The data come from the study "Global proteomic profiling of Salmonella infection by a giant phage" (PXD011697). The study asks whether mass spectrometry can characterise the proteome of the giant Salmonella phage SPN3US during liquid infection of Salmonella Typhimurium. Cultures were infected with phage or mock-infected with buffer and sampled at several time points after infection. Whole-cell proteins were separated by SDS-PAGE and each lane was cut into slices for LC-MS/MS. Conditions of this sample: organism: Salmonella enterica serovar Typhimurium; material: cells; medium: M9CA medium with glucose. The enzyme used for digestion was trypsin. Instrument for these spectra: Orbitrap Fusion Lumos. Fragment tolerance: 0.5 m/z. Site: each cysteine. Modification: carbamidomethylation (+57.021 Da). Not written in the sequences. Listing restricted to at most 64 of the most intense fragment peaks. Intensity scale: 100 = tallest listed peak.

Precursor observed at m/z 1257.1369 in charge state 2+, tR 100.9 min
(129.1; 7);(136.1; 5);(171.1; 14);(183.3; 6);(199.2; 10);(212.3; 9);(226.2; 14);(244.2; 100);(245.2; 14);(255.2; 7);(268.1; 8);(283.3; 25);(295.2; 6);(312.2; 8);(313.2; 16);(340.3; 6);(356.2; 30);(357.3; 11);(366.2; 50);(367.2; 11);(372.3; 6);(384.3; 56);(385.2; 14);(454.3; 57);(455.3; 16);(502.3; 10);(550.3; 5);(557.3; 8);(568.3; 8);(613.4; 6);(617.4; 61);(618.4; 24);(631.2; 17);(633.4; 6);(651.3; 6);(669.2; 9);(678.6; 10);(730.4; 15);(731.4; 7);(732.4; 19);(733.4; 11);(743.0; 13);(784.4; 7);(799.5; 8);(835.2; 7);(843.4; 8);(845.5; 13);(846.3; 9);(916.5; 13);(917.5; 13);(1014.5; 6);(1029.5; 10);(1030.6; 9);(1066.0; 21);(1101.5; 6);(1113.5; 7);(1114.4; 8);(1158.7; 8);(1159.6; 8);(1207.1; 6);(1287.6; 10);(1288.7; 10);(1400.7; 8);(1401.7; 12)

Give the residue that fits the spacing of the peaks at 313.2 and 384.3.
gap=71.1; residue=alanine (A); residue mass=71.0

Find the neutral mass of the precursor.
In daltons, 2512.259, from (m/z − 1.00728) × 2.

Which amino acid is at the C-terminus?
Lysine, written K.

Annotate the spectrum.
129.1 is y1-H2O; 136.1 is imm Y; 171.1 is a2; 199.2 is b2; 226.2 is y2-H2O; 244.2 is y2; 295.2 is b4-H2O; 313.2 is b4; 340.3 is y3-NH3; 356.2 is a5; 357.3 is y3; 366.2 is b5-H2O; 367.2 is b5-H2O iso1; 384.3 is b5; 385.2 is b5 iso1; 454.3 is y4; 455.3 is y4 iso1; 550.3 is b7-H2O; 568.3 is b7; 617.4 is y5; 618.4 is y5 iso1; 651.3 is b8-H2O; 669.2 is b8; 732.4 is y6; 733.4 is y6 iso1; 845.5 is y7; 916.5 is y8; 1014.5 is b11; 1029.5 is y9; 1113.5 is b12; 1158.7 is y10; 1287.6 is y11; 1288.7 is y11 iso1; 1400.7 is y12

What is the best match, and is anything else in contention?
* TPGGAPSTSEEVLEELALDYPLPK - almost certain, 99%

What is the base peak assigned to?
Ion: y2. m/z: 244.2. Corresponds to the last 2 residues (PK), charge 1+.

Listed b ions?
b2, b4, b5, b7, b8, b11 and b12.

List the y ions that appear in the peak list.
y2, y3, y4, y5, y6, y7, y8, y9, y10, y11 and y12.

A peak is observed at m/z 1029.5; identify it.
m/z 1029.5: y9, the last 9 residues (LALDYPLPK), charge 1+.